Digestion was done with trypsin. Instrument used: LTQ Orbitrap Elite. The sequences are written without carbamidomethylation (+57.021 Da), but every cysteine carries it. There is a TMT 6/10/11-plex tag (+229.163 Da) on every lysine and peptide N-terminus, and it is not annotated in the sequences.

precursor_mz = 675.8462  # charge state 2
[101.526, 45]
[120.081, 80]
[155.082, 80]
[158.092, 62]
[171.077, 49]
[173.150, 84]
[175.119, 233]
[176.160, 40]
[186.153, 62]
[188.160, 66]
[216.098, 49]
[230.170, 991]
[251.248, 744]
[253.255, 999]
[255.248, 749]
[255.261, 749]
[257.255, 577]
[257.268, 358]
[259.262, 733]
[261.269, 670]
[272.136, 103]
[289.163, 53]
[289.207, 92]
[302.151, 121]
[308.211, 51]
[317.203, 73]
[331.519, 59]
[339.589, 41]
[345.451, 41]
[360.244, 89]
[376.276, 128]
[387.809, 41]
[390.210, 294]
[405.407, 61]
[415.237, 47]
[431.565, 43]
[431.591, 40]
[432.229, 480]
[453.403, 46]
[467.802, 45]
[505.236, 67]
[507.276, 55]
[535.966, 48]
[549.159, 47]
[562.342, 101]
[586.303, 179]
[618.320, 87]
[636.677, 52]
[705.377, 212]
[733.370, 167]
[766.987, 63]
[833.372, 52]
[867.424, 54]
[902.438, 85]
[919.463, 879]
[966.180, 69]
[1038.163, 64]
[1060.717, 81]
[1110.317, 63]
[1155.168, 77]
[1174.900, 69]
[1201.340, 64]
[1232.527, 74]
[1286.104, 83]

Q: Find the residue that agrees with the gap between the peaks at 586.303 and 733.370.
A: The distance between the peaks is 147.067, which fits the residue mass of phenylalanine (F), 147.068.

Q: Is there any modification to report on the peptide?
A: Nope.

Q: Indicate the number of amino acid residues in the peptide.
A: 10 residues.

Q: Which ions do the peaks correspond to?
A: 175.12 = y1 +R | 289.16 = y2 +N | 390.21 = y3 +T | 505.24 = y4 +D | 618.32 = y5 +I | 919.46 = y8 +PGF | 317.20 = b1 +S | 432.23 = b2 +D | 586.30 = b4 +PG | 733.37 = b5 +F | 158.09 = y1-NH3 | 272.14 = y2-NH3 | 902.44 = y8-NH3 | 289.21 = a1 | 705.38 = a5 | 302.15 = int PGF | 415.24 = int PGFI | 120.08 = F immonium | 230.17 = whole tag

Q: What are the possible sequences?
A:
1. SDPGFIDTNR - 99%

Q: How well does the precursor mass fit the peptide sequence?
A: The calculated value is m/z 675.8462, and the resulting error is 0.0 ppm.